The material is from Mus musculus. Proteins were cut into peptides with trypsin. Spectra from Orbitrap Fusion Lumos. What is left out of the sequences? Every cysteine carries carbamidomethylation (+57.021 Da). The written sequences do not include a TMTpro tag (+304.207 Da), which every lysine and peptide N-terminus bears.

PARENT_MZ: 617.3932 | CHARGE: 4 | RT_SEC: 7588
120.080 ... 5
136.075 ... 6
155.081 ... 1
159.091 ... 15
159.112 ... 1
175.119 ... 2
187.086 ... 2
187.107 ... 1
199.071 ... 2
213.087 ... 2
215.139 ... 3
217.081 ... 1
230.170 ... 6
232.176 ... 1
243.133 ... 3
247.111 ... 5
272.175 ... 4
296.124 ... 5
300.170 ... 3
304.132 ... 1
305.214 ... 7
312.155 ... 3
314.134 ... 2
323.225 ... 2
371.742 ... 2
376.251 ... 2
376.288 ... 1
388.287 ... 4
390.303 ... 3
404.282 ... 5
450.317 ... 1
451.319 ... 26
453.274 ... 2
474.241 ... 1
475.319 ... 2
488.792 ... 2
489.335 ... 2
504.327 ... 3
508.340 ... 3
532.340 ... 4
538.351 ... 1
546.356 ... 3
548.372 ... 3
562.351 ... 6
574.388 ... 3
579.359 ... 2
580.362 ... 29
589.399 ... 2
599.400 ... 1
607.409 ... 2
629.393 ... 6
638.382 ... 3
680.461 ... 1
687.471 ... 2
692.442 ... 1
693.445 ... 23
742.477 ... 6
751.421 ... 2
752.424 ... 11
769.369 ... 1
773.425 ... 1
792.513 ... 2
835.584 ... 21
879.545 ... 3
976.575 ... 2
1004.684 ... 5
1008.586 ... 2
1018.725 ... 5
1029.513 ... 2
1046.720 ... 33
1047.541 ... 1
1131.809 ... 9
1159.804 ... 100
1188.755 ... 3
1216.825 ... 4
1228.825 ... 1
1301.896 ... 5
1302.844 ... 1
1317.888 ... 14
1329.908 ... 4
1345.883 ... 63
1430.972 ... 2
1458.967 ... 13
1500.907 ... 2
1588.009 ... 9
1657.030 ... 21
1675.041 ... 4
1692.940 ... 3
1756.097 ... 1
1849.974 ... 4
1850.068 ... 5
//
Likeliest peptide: VKPLIWIESVIEK (high)
Mods: only the fixed ones
Elemental formula: C99[13C]21H199N19[15N]6O28
Monoisotopic mass: 2465.5443 Da
Error: -0.2 ppm
Explained intensity: 68%
Precursor neutral mass: 2465.544 Da
Order not shown by the fragments: K2-L4
Peak assignments: 159.091: immonium W, 159.112: internal SV-CO, 187.107: internal SV, 199.071: internal ES-H2O, 215.139: internal IE-CO, 217.081: internal ES, 243.133: internal IE, 272.175: internal IW-CO, 300.170: internal IW, 305.214: whole tag, 376.288: a1+, 404.282: b1+, 451.319: y1+, 562.351: y2-H2O+, 580.362: y2+, 693.445: y3+, 792.513: y4+, 879.545: y5+, 1008.586: y6+, 1018.725: a4+, 1046.720: b4+, 1131.809: a5+, 1159.804: b5+, 1317.888: a6+, 1345.883: b6+, 1430.972: a7+, 1458.967: b7+, 1588.009: b8+, 1657.030: b9-H2O+, 1675.041: b9+, 1756.097: b10-H2O+